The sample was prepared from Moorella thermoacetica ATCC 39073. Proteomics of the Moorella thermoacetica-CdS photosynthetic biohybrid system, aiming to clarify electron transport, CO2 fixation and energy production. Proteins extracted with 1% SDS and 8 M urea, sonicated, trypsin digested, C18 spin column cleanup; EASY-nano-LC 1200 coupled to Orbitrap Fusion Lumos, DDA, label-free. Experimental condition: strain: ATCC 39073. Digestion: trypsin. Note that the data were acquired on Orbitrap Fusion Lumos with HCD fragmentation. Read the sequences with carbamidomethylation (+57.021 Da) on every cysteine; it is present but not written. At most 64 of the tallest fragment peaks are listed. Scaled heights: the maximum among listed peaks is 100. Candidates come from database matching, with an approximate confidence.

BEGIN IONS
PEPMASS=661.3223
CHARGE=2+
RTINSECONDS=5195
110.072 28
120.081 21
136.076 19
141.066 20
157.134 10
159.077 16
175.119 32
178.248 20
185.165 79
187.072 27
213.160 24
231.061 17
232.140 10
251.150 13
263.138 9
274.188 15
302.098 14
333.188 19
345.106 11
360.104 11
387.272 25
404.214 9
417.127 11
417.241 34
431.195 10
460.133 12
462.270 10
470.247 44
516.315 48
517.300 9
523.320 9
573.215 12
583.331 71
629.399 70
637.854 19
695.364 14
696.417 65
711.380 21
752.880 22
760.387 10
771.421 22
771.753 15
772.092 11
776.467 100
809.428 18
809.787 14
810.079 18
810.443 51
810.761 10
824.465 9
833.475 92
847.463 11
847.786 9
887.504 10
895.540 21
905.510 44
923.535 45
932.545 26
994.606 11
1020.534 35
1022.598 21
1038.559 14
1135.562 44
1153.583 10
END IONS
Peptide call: ADDDEFLEIVR - 0.90
Chemical formula: C57H88N14O22 | Calculated monoisotopic mass: 1320.6198 Da | Mass error: +7.8 ppm | Explained intensity: 33% | Cleavages seen: 9 of 10 | Neutral mass: 1320.630 Da
Interpreted peaks: 175.119 is y1, 274.188 is y2, 387.272 is y3, 516.315 is y4, 629.399 is y5, 776.467 is y6, 905.510 is y7, 1020.534 is y8, 1135.562 is y9, 187.072 is b2, 302.098 is b3, 417.127 is b4, 887.504 is y7-H2O, 159.077 is a2, 360.104 is int(DDE), 120.081 is F immonium